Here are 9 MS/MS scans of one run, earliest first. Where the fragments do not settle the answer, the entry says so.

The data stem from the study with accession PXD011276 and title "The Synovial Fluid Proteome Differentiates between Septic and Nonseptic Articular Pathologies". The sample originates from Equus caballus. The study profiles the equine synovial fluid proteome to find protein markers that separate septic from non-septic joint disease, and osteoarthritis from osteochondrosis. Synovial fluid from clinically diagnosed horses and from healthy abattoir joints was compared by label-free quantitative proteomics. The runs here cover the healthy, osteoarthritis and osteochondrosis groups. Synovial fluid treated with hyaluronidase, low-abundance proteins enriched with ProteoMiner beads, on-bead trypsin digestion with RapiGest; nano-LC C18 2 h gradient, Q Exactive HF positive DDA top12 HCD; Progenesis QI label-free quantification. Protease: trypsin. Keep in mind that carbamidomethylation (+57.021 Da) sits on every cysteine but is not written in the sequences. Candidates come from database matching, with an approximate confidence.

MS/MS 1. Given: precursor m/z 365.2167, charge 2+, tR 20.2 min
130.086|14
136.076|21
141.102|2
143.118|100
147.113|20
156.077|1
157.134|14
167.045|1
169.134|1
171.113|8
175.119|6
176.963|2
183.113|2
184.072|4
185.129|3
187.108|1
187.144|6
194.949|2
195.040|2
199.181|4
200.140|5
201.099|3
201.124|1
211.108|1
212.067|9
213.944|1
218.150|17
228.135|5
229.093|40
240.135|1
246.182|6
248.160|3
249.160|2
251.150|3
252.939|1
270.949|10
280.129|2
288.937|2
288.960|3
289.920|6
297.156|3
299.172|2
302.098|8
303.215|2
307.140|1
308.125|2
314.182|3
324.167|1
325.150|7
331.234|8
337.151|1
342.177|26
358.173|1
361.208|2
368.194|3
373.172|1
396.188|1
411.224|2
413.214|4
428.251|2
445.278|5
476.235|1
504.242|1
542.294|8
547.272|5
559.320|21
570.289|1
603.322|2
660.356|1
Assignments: 147.113 y1 +K | 218.150 y2 +A | 331.234 y3 +L | 445.278 y4 +N | 559.320 y5 +N | 171.113 b2 +GL | 130.086 y1-NH3 | 200.140 y2-H2O | 201.124 y2-NH3 | 428.251 y4-NH3 | 542.294 y5-NH3 | 143.118 a2 | 157.134 int(LA-CO) | 185.129 int(LA) | 201.099 int(NN-CO) | 228.135 int(LN) | 229.093 int(NN) | 299.172 int(NLA) | 342.177 int(LNN) | 413.214 int(NNLA)
Best match: GLNNLAK - fairly confident
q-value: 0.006; Stretches of unproven order: G1-L2

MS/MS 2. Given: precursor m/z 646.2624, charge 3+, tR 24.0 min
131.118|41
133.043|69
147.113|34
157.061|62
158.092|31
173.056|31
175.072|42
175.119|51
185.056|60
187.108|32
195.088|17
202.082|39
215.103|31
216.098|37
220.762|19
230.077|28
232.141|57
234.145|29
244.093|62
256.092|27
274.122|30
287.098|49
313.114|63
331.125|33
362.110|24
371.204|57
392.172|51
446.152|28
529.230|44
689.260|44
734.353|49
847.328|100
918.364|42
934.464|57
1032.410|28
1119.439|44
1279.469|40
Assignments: none
Best match: no peptide assigned

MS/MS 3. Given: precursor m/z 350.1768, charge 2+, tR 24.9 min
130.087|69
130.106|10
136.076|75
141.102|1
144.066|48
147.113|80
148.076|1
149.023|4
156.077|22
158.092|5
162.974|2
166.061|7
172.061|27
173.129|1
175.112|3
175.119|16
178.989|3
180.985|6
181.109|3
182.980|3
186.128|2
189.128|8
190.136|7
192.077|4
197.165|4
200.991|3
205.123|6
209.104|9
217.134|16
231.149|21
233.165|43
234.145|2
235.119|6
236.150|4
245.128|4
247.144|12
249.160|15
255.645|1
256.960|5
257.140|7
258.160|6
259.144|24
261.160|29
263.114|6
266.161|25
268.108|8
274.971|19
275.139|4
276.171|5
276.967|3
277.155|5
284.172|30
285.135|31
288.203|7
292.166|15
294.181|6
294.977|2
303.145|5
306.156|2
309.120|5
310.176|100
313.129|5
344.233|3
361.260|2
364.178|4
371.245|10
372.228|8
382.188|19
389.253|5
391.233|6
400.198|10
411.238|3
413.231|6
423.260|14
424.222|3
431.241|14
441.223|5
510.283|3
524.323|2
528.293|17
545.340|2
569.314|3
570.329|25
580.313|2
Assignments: none
Best match: no peptide assigned

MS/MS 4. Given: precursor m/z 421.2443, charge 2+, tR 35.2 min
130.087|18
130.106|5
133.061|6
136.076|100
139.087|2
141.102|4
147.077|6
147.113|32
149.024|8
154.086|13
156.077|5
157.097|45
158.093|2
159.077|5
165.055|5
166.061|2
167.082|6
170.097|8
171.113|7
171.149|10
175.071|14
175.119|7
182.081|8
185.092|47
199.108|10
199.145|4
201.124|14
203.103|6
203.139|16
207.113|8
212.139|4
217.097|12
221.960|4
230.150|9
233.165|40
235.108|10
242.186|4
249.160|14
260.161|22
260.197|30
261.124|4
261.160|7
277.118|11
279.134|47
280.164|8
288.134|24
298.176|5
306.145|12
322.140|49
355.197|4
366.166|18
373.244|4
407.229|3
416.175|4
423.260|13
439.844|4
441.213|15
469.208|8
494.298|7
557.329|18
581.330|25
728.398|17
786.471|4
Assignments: 147.113 y1 +K | 260.197 y2 +I | 423.260 y3 +Y | 494.298 y4 +A | 581.330 y5 +S | 728.398 y6 +F | 261.160 b2 +IF | 130.087 y1-NH3 | 242.186 y2-H2O | 233.165 a2 | 288.134 int(FSA-H2O) | 306.145 int(FSA) | 322.140 int(SAY) | 469.208 int(FSAY) | 136.076 immonium Y
Best match: IFSAYIK - fairly confident
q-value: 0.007; Stretches of unproven order: none

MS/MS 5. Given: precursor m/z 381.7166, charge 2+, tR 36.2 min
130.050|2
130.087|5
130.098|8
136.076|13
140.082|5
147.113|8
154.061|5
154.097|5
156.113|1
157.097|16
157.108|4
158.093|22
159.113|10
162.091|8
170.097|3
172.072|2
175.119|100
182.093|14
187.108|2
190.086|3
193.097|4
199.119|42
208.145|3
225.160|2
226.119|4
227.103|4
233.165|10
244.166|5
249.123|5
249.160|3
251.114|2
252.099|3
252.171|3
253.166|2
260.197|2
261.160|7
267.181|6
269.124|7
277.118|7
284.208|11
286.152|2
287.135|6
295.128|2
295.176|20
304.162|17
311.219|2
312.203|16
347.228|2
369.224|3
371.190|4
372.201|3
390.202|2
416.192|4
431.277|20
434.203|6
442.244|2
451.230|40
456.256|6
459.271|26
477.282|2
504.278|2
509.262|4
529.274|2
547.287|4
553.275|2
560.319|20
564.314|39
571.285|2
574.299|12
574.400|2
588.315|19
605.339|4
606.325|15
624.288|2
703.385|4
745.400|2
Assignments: none
Best match: no confident match

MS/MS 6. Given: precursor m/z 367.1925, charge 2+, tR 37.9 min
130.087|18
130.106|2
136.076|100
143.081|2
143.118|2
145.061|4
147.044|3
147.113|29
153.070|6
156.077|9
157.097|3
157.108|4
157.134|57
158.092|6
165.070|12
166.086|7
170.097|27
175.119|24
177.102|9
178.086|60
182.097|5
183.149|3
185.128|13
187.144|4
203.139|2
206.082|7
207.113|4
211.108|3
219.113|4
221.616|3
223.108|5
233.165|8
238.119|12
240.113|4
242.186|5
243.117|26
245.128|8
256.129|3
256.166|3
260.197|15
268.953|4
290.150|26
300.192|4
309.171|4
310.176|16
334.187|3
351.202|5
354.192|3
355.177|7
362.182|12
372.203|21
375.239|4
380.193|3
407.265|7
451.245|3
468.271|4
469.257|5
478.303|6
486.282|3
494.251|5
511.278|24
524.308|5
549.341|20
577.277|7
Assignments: none
Best match: none found

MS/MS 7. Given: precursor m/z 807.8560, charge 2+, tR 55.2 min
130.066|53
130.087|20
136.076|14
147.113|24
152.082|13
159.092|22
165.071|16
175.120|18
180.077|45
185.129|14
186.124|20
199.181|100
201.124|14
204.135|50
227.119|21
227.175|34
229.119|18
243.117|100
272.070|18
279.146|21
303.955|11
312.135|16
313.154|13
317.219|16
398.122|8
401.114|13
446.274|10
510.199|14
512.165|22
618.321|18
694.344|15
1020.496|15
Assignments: none
Best match: no reliable match

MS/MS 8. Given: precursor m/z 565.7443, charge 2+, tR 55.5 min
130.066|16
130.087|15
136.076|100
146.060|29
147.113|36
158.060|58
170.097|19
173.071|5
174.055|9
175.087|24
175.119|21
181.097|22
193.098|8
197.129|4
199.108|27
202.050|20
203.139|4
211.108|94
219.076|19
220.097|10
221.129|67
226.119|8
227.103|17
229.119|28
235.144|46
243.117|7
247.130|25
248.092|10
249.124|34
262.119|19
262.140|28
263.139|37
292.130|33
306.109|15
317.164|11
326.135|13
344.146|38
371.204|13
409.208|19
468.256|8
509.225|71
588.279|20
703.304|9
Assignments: none
Best match: unidentified

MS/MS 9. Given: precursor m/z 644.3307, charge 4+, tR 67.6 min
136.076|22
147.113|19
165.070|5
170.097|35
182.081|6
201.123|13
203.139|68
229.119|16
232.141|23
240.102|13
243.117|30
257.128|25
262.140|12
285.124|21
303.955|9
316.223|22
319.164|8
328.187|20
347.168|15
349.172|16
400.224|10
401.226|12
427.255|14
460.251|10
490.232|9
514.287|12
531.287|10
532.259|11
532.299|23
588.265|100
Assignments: none
Best match: unidentified